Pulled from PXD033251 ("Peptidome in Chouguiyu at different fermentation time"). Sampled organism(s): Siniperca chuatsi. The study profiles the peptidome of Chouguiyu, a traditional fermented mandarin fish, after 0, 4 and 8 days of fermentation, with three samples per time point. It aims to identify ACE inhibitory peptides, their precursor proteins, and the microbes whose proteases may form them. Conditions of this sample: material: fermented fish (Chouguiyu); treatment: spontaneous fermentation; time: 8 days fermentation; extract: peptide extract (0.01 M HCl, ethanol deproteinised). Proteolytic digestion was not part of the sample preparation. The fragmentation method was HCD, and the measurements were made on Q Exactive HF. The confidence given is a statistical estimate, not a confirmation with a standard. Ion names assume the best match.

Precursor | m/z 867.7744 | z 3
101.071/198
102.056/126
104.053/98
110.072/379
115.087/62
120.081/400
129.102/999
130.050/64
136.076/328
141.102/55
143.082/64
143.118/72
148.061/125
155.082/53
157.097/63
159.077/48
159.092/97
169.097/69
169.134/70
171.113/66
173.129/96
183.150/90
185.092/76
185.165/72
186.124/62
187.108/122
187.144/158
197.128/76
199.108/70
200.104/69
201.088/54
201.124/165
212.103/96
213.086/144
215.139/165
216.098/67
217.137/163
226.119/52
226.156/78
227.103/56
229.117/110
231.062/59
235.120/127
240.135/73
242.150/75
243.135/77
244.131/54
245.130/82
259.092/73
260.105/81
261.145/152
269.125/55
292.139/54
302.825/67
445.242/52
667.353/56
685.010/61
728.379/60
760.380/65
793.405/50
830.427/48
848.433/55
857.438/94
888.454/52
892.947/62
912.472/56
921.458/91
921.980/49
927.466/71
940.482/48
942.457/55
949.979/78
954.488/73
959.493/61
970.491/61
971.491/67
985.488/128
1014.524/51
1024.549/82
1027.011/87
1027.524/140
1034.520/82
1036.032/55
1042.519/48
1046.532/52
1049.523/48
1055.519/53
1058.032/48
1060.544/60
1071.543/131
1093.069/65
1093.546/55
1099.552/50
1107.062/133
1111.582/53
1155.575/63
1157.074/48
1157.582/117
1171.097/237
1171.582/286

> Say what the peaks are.
- y1 +E, 148.061
- y2 +I, 261.145
- y8, 760.380
- y10 +AG, 888.454
- b2 +LS, 201.124
- b6, 728.379
- b7 +E, 857.438
- b15^2, 892.947
- b16^2 +G, 921.458
- b17^2 +G, 949.979
- b18^2 +A, 985.488
- b19^2 +T, 1036.032
- b20^2 +A, 1071.543
- b21^2 +A, 1107.062
- b22^2 +Q, 1171.097
- y1-H2O, 130.050
- y2-H2O, 243.135
- y20-H2O^2, 1049.523
- b4-NH3^2, 235.120
- b14-H2O^2, 848.433
- b16-H2O^2, 912.472
- b19-H2O^2, 1027.011
- b19-NH3^2, 1027.524
- a2, 173.129
- int. ATA-H2O, 226.119
- int. ATA, 244.131
- imm. Q, 101.071
- imm. E, 102.056

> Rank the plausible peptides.
1. LSRELEEISERLEEAGGATAAQIE [0.99]

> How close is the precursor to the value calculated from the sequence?
The error is +3.2 ppm, given a calculated m/z of 867.7716.

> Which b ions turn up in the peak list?
b2, b6, b7, b15, b16, b17, b18, b19, b20, b21 and b22.